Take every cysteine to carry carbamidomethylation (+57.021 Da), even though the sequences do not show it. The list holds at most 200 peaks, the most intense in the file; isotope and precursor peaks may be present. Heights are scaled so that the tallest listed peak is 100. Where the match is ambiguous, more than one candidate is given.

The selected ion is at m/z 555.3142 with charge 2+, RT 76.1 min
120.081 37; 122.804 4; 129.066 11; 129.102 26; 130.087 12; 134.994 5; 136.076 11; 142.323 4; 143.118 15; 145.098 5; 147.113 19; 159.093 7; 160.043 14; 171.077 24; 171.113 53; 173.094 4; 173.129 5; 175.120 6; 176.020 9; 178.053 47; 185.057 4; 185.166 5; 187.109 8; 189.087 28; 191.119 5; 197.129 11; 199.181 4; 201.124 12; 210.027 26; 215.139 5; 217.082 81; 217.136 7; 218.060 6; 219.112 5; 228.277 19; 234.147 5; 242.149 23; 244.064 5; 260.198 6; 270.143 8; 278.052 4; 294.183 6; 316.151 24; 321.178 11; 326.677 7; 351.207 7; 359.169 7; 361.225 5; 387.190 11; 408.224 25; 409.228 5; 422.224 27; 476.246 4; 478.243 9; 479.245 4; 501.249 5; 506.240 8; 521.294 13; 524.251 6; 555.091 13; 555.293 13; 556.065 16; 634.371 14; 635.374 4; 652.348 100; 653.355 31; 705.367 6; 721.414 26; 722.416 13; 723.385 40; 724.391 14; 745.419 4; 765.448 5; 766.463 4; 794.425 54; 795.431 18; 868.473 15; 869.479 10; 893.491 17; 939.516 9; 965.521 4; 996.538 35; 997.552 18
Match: IGAFSLVTSSK
Reliability: near certain, 99%
Lower-ranked matches: none found
Bonds covered: 10 of 10
Precursor neutral mass: 1108.614 Da
Order not shown by the fragments: none
Fragment ions: 147.113 y1, 234.147 y2, 321.178 y3, 422.224 y4, 521.294 y5, 634.371 y6, 721.414 y7, 868.473 y8, 939.516 y9, 996.538 y10, 171.113 b2, 242.149 b3, 476.246 b5, 129.102 y1-H2O, 130.087 y1-NH3, 143.118 a2, 120.081 F immonium, 635.374 y6 isotope, 722.416 y7 isotope, 869.479 y8 isotope

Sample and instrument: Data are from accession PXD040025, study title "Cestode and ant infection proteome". Sample source (organism): Temnothorax nylanderi. The peptides come from proteins digested with trypsin. Measured on Q Exactive HF (HCD).